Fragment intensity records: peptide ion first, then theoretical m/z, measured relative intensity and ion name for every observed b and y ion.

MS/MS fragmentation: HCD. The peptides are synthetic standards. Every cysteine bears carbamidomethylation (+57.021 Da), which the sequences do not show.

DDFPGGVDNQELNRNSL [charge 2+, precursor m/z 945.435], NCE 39
• m_z: 132.102 | h: 8 | assignment: y(1)
• m_z: 219.134 | h: 8 | assignment: y(2)
• m_z: 231.061 | h: 68 | assignment: b(2)
• m_z: 378.130 | h: 10 | assignment: b(3)
• m_z: 489.278 | h: 50 | assignment: y(4)
• m_z: 603.321 | h: 91 | assignment: y(5)
• m_z: 716.405 | h: 83 | assignment: y(6)
• m_z: 756.874 | h: 5 | assignment: y(14)^2
• m_z: 845.448 | h: 67 | assignment: y(7)
• m_z: 973.506 | h: 38 | assignment: y(8)
• m_z: 1087.549 | h: 100 | assignment: y(9)
• m_z: 1202.576 | h: 70 | assignment: y(10)
• m_z: 1301.644 | h: 11 | assignment: y(11)
• m_z: 1358.666 | h: 15 | assignment: y(12)
• m_z: 1415.687 | h: 28 | assignment: y(13)
• m_z: 1512.740 | h: 14 | assignment: y(14)

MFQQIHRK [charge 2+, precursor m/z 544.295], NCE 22
• m_z: 147.113 | h: 24 | assignment: y(1)
• m_z: 405.241 | h: 42 | assignment: y(6)^2
• m_z: 440.273 | h: 100 | assignment: y(3)
• m_z: 471.242 | h: 38 | assignment: b(7)^2
• m_z: 478.775 | h: 53 | assignment: y(7)^2
• m_z: 553.357 | h: 35 | assignment: y(4)
• m_z: 681.415 | h: 39 | assignment: y(5)

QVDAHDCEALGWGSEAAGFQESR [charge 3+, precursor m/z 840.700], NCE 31
• m_z: 175.119 | h: 10 | assignment: y(1)
• m_z: 228.134 | h: 3 | assignment: b(2)
• m_z: 262.151 | h: 19 | assignment: y(2)
• m_z: 276.132 | h: 2 | assignment: b(5)^2
• m_z: 333.664 | h: 1 | assignment: y(5)^2
• m_z: 343.161 | h: 3 | assignment: b(3)
• m_z: 391.194 | h: 11 | assignment: y(3)
• m_z: 414.198 | h: 2 | assignment: b(4)
• m_z: 433.212 | h: 1 | assignment: y(8)^2
• m_z: 478.182 | h: 7 | assignment: b(8)^2
• m_z: 513.701 | h: 10 | assignment: b(9)^2
• m_z: 519.252 | h: 17 | assignment: y(4)
• m_z: 551.257 | h: 8 | assignment: b(5)
• m_z: 570.243 | h: 5 | assignment: b(10)^2
• m_z: 598.754 | h: 6 | assignment: b(11)^2
• m_z: 662.799 | h: 2 | assignment: y(12)^2
• m_z: 666.321 | h: 22 | assignment: y(5)
• m_z: 691.310 | h: 2 | assignment: y(13)^2
• m_z: 691.793 | h: 7 | assignment: b(12)^2
• m_z: 720.304 | h: 13 | assignment: b(13)^2
• m_z: 723.342 | h: 100 | assignment: y(6)
• m_z: 747.852 | h: 2 | assignment: y(14)^2
• m_z: 794.379 | h: 76 | assignment: y(7)
• m_z: 826.315 | h: 6 | assignment: b(7)
• m_z: 865.416 | h: 70 | assignment: y(8)
• m_z: 955.357 | h: 18 | assignment: b(8)
• m_z: 994.459 | h: 24 | assignment: y(9)
• m_z: 1026.395 | h: 45 | assignment: b(9)
• m_z: 1081.491 | h: 26 | assignment: y(10)
• m_z: 1138.512 | h: 68 | assignment: y(11)
• m_z: 1139.479 | h: 66 | assignment: b(10)
• m_z: 1196.500 | h: 54 | assignment: b(11)
• m_z: 1196.517 | h: 54 | assignment: y(22)^2
• m_z: 1324.592 | h: 7 | assignment: y(12)
• m_z: 1381.613 | h: 16 | assignment: y(13)
• m_z: 1382.579 | h: 16 | assignment: b(12)
• m_z: 1439.601 | h: 4 | assignment: b(13)

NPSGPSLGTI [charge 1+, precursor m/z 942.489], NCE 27
• m_z: 212.103 | h: 19 | assignment: b(2)
• m_z: 356.156 | h: 5 | assignment: b(4)
• m_z: 403.255 | h: 6 | assignment: y(4)
• m_z: 453.209 | h: 6 | assignment: b(5)
• m_z: 540.241 | h: 22 | assignment: b(6)
• m_z: 587.340 | h: 87 | assignment: y(6)
• m_z: 644.361 | h: 79 | assignment: y(7)
• m_z: 653.325 | h: 68 | assignment: b(7)
• m_z: 710.347 | h: 22 | assignment: b(8)
• m_z: 731.393 | h: 19 | assignment: y(8)
• m_z: 811.394 | h: 23 | assignment: b(9)
• m_z: 828.446 | h: 100 | assignment: y(9)

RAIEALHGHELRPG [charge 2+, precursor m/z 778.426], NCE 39
• m_z: 173.092 | h: 91 | assignment: y(2)
• m_z: 442.277 | h: 90 | assignment: y(4)
• m_z: 493.270 | h: 72 | assignment: b(9)^2
• m_z: 557.791 | h: 100 | assignment: b(10)^2
• m_z: 654.393 | h: 41 | assignment: b(6)
• m_z: 692.384 | h: 65 | assignment: b(12)^2
• m_z: 765.400 | h: 66 | assignment: y(7)
• m_z: 848.474 | h: 80 | assignment: b(8)
• m_z: 902.459 | h: 48 | assignment: y(8)
• m_z: 1086.580 | h: 77 | assignment: y(10)

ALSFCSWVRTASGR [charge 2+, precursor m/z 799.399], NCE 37
• m_z: 175.119 | h: 67 | assignment: y(1)
• m_z: 185.128 | h: 100 | assignment: b(2)
• m_z: 232.140 | h: 13 | assignment: y(2)
• m_z: 272.160 | h: 65 | assignment: b(3)
• m_z: 319.172 | h: 23 | assignment: y(3)
• m_z: 373.717 | h: 5 | assignment: y(7)^2
• m_z: 390.210 | h: 22 | assignment: y(4)
• m_z: 419.229 | h: 4 | assignment: b(4)
• m_z: 466.757 | h: 12 | assignment: y(8)^2
• m_z: 491.257 | h: 48 | assignment: y(5)
• m_z: 510.273 | h: 21 | assignment: y(9)^2
• m_z: 590.288 | h: 7 | assignment: y(10)^2
• m_z: 647.358 | h: 5 | assignment: y(6)
• m_z: 663.822 | h: 14 | assignment: y(11)^2
• m_z: 707.338 | h: 28 | assignment: y(12)^2
• m_z: 746.427 | h: 5 | assignment: y(7)
• m_z: 763.880 | h: 10 | assignment: y(13)^2
• m_z: 1019.538 | h: 5 | assignment: y(9)
• m_z: 1107.540 | h: 8 | assignment: b(9)
• m_z: 1179.569 | h: 4 | assignment: y(10)
• m_z: 1208.588 | h: 4 | assignment: b(10)
• m_z: 1326.637 | h: 3 | assignment: y(11)
• m_z: 1366.657 | h: 5 | assignment: b(12)
• m_z: 1423.679 | h: 11 | assignment: b(13)

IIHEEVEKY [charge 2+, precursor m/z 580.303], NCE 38
• m_z: 182.081 | h: 90 | assignment: y(1)
• m_z: 310.176 | h: 81 | assignment: y(2)
• m_z: 364.234 | h: 100 | assignment: b(3)
• m_z: 439.219 | h: 15 | assignment: y(3)
• m_z: 467.219 | h: 93 | assignment: y(7)^2
• m_z: 493.277 | h: 46 | assignment: b(4)
• m_z: 538.287 | h: 14 | assignment: y(4)
• m_z: 622.320 | h: 81 | assignment: b(5)
• m_z: 667.330 | h: 15 | assignment: y(5)
• m_z: 721.388 | h: 28 | assignment: b(6)
• m_z: 796.372 | h: 26 | assignment: y(6)
• m_z: 850.430 | h: 19 | assignment: b(7)
• m_z: 933.431 | h: 45 | assignment: y(7)

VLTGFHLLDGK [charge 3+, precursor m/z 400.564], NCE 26
• m_z: 147.113 | h: 8 | assignment: y(1)
• m_z: 204.134 | h: 35 | assignment: y(2)
• m_z: 213.160 | h: 16 | assignment: b(2)
• m_z: 319.161 | h: 6 | assignment: y(3)
• m_z: 341.698 | h: 8 | assignment: y(6)^2
• m_z: 415.232 | h: 9 | assignment: y(7)^2
• m_z: 432.245 | h: 8 | assignment: y(4)
• m_z: 443.743 | h: 17 | assignment: y(8)^2
• m_z: 494.267 | h: 100 | assignment: y(9)^2
• m_z: 545.329 | h: 10 | assignment: y(5)
• m_z: 550.809 | h: 29 | assignment: y(10)^2
• m_z: 682.388 | h: 12 | assignment: y(6)
• m_z: 829.457 | h: 4 | assignment: y(7)
• m_z: 886.478 | h: 8 | assignment: y(8)
• m_z: 987.526 | h: 3 | assignment: y(9)

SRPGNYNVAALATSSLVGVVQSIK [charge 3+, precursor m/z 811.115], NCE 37
• m_z: 147.113 | h: 13 | assignment: y(1)
• m_z: 244.140 | h: 9 | assignment: b(2)
• m_z: 260.197 | h: 5 | assignment: y(2)
• m_z: 347.229 | h: 26 | assignment: y(3)
• m_z: 395.186 | h: 22 | assignment: b(7)^2
• m_z: 444.720 | h: 44 | assignment: b(8)^2
• m_z: 475.287 | h: 22 | assignment: y(4)
• m_z: 480.238 | h: 46 | assignment: b(9)^2
• m_z: 512.258 | h: 7 | assignment: b(5)
• m_z: 515.757 | h: 70 | assignment: b(10)^2
• m_z: 572.299 | h: 17 | assignment: b(11)^2
• m_z: 574.356 | h: 30 | assignment: y(5)
• m_z: 607.817 | h: 21 | assignment: b(12)^2
• m_z: 658.341 | h: 16 | assignment: b(13)^2
• m_z: 673.424 | h: 9 | assignment: y(6)
• m_z: 675.321 | h: 6 | assignment: b(6)
• m_z: 730.446 | h: 70 | assignment: y(7)
• m_z: 789.364 | h: 32 | assignment: b(7)
• m_z: 829.514 | h: 58 | assignment: y(8)
• m_z: 888.432 | h: 15 | assignment: b(8)
• m_z: 942.598 | h: 12 | assignment: y(9)
• m_z: 959.469 | h: 27 | assignment: b(9)
• m_z: 1029.630 | h: 16 | assignment: y(10)
• m_z: 1030.506 | h: 100 | assignment: b(10)
• m_z: 1116.662 | h: 23 | assignment: y(11)
• m_z: 1143.591 | h: 31 | assignment: b(11)
• m_z: 1214.628 | h: 15 | assignment: b(12)
• m_z: 1217.710 | h: 11 | assignment: y(12)
• m_z: 1288.747 | h: 7 | assignment: y(13)

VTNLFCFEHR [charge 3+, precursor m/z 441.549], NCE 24
• m_z: 156.593 | h: 2 | assignment: y(2)^2
• m_z: 175.119 | h: 12 | assignment: y(1)
• m_z: 201.123 | h: 33 | assignment: b(2)
• m_z: 294.648 | h: 1 | assignment: y(4)^2
• m_z: 312.178 | h: 23 | assignment: y(2)
• m_z: 315.166 | h: 5 | assignment: b(3)
• m_z: 374.663 | h: 15 | assignment: y(5)^2
• m_z: 428.250 | h: 3 | assignment: b(4)
• m_z: 441.220 | h: 20 | assignment: y(3)
• m_z: 448.198 | h: 46 | assignment: y(6)^2
• m_z: 504.740 | h: 36 | assignment: y(7)^2
• m_z: 561.761 | h: 78 | assignment: y(8)^2
• m_z: 575.319 | h: 1 | assignment: b(5)
• m_z: 588.289 | h: 34 | assignment: y(4)
• m_z: 612.285 | h: 100 | assignment: y(9)^2
• m_z: 748.320 | h: 61 | assignment: y(5)
• m_z: 895.388 | h: 65 | assignment: y(6)
• m_z: 1008.472 | h: 11 | assignment: y(7)

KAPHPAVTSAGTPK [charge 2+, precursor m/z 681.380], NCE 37
• m_z: 147.113 | h: 13 | assignment: y(1)
• m_z: 244.166 | h: 58 | assignment: y(2)
• m_z: 434.251 | h: 15 | assignment: b(4)
• m_z: 533.288 | h: 10 | assignment: y(11)^2
• m_z: 581.814 | h: 11 | assignment: y(12)^2
• m_z: 760.420 | h: 11 | assignment: y(8)
• m_z: 928.510 | h: 100 | assignment: y(10)
• m_z: 1065.569 | h: 10 | assignment: y(11)
• m_z: 1118.595 | h: 11 | assignment: b(12)

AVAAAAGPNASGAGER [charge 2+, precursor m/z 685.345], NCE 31
• m_z: 171.113 | h: 20 | assignment: b(2)
• m_z: 175.119 | h: 6 | assignment: y(1)
• m_z: 242.150 | h: 41 | assignment: b(3)
• m_z: 313.187 | h: 34 | assignment: b(4)
• m_z: 361.183 | h: 3 | assignment: y(3)
• m_z: 384.224 | h: 29 | assignment: b(5)
• m_z: 429.707 | h: 12 | assignment: y(9)^2
• m_z: 455.261 | h: 9 | assignment: b(6)
• m_z: 458.218 | h: 9 | assignment: y(10)^2
• m_z: 489.242 | h: 10 | assignment: y(5)
• m_z: 493.736 | h: 8 | assignment: y(11)^2
• m_z: 512.283 | h: 6 | assignment: b(7)
• m_z: 529.255 | h: 5 | assignment: y(12)^2
• m_z: 564.773 | h: 3 | assignment: y(13)^2
• m_z: 576.274 | h: 14 | assignment: y(6)
• m_z: 600.292 | h: 3 | assignment: y(14)^2
• m_z: 647.311 | h: 6 | assignment: y(7)
• m_z: 761.354 | h: 2 | assignment: y(8)
• m_z: 858.406 | h: 56 | assignment: y(9)
• m_z: 915.428 | h: 100 | assignment: y(10)
• m_z: 986.465 | h: 61 | assignment: y(11)
• m_z: 1057.502 | h: 28 | assignment: y(12)
• m_z: 1128.539 | h: 10 | assignment: y(13)
• m_z: 1199.576 | h: 10 | assignment: y(14)